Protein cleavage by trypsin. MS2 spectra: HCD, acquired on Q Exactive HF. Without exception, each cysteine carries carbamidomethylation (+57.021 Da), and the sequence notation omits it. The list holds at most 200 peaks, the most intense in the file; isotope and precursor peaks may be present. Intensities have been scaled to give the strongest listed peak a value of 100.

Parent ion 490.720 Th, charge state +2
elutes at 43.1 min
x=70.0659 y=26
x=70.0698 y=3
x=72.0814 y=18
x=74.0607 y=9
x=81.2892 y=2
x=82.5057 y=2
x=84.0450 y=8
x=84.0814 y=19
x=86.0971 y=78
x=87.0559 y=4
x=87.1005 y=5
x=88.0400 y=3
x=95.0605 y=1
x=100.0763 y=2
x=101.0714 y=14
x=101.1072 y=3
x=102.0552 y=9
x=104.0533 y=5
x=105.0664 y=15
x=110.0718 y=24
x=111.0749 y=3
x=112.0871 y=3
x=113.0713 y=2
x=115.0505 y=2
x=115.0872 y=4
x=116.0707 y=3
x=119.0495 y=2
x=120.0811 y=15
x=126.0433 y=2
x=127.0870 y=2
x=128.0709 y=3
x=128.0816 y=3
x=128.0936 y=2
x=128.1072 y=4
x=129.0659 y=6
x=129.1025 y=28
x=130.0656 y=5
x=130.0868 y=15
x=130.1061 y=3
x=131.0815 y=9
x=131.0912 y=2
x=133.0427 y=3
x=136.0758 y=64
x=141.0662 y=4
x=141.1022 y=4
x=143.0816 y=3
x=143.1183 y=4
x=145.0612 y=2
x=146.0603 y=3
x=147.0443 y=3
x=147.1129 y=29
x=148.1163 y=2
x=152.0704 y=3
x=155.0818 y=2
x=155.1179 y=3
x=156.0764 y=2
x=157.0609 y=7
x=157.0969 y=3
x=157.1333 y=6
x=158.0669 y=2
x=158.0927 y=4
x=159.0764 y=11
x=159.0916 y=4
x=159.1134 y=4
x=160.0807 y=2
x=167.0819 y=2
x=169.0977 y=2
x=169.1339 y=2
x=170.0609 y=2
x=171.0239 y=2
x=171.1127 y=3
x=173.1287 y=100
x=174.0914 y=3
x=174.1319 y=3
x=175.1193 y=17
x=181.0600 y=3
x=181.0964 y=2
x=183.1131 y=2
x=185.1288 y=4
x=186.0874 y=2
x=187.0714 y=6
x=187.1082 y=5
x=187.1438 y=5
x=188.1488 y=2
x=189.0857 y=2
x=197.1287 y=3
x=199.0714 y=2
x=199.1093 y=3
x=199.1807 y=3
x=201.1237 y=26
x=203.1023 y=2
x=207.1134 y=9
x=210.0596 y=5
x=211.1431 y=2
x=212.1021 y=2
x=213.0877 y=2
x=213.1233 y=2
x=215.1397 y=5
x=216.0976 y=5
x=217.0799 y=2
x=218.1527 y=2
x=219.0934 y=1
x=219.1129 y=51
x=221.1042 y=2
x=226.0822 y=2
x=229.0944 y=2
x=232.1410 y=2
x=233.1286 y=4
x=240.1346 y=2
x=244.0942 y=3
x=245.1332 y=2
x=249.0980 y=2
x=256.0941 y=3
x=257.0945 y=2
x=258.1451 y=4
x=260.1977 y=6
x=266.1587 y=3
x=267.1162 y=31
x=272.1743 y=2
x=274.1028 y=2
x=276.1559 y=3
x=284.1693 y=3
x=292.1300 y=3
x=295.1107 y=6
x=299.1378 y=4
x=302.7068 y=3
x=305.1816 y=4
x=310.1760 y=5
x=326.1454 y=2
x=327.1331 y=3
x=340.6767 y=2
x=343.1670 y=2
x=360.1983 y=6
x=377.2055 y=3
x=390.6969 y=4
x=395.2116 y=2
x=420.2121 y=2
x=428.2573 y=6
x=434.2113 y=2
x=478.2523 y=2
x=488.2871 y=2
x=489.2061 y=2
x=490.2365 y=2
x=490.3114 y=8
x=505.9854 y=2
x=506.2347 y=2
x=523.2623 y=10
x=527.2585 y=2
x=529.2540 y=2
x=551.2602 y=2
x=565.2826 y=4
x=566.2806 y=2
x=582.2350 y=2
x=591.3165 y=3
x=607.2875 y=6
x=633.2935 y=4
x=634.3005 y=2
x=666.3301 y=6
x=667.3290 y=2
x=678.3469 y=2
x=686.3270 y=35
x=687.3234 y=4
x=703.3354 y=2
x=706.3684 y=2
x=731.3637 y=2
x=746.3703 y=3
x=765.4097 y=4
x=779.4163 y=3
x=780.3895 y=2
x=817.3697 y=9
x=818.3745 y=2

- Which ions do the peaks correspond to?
  y1 +R 175.1193; y2 +G 232.1410; y3 +Q 360.1983; y4 +Y 523.2623; y5 +Y 686.3270; y6 +M 817.3697; b2 +YM 295.1107; y1-NH3 158.0927; y4-NH3 506.2347; a2 267.1162; immonium Q-NH3 84.0450; immonium Q 101.0714; immonium M 104.0533; immonium R-NH3 112.0871; immonium Y 136.0758; y6 M+1 818.3745

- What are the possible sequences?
  YMYYQGR 0.95

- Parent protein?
  26S proteasome non-ATPase regulatory subunit 3 (rpn-3, Q04908, Caenorhabditis elegans), residues 256 to 262.